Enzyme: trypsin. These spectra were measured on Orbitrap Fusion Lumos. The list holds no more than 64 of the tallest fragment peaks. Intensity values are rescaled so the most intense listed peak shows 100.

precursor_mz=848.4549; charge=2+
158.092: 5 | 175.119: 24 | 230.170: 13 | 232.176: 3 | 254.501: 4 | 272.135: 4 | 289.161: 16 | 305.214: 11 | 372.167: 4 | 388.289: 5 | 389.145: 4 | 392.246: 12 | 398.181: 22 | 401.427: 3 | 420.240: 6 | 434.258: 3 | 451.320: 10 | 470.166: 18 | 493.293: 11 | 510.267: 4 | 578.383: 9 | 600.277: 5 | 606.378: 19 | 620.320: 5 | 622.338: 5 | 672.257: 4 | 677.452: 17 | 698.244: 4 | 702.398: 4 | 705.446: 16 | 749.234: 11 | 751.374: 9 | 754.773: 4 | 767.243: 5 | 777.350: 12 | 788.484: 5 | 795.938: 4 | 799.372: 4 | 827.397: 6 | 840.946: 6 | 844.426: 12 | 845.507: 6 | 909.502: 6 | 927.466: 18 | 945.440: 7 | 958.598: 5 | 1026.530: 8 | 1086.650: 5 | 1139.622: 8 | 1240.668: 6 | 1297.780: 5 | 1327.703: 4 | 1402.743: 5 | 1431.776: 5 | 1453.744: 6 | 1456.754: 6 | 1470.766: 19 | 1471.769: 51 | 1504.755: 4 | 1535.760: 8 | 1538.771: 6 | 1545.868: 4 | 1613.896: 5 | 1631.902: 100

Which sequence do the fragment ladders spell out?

For precursor m/z 848.4549 and charge 2+: neutral mass 1694.895 Da.

y series read C-terminus first; origin at water plus a proton (19.018):
y1 175.119: +156.101 = R
y2 289.161: +114.042 = N
y 844.426: +555.265 = an unassigned stretch
Final y -> MH+: 851.48 = an unassigned stretch

b ions read from the N-terminal end; the starting point is a proton (1.007):
b1 392.246: +391.239 = S with the terminal +304.21
b2 493.293: +101.047 = T
b3 606.378: +113.085 = L/I
b4 705.446: +99.068 = V
b6 909.502: +204.056 = possibly C + T, or G + M(+15.99) (order not shown)

Given the precursor mass, the b ion at 705.446 and the y ion at 844.426 break bonds that are 147.04 apart: M(+15.99)
Given the precursor mass, the b ion at 909.502 and the y ion at 844.426 break bonds that are 57.02 apart: G
Given the precursor mass, the b ion at 909.502 and the y ion at 289.161 break bonds that are 498.25 apart: an unassigned stretch

The steps fix [TMTpro]-STLVM[Oxidation]G[gap 498.25]NR, where a mass stands for residues that they leave open. L is written for L/I.

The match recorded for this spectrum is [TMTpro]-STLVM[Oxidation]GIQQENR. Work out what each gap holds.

498.25 Da is IQQE, whose residues add up to 498.244.
The peptide's calculated mass is 1694.895 Da.

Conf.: 99%
Peak identities: y(1) +R 175.119 | y(2) +N 289.161 | y(7) 844.426 | b(1) +[TMTpro]-S 392.246 | b(2) +T 493.293 | b(3) +L 606.378 | b(4) +V 705.446 | b(6) +M[Oxidation]G 909.502 | y(1)-NH3 158.092 | y(2)-NH3 272.135 | y(7)-NH3 827.397 | y(8)-CH4SO 927.466 | y(9)-CH4SO 1026.530 | y(10)-CH4SO 1139.622 | y(11)-CH4SO 1240.668 | b(5)-CH4SO 788.484 | b(6)-CH4SO 845.507 | b(8)-CH4SO 1086.650 | b(11)-NH3 1504.755 | a(3) 578.383 | a(4) 677.452 | intact tag 305.214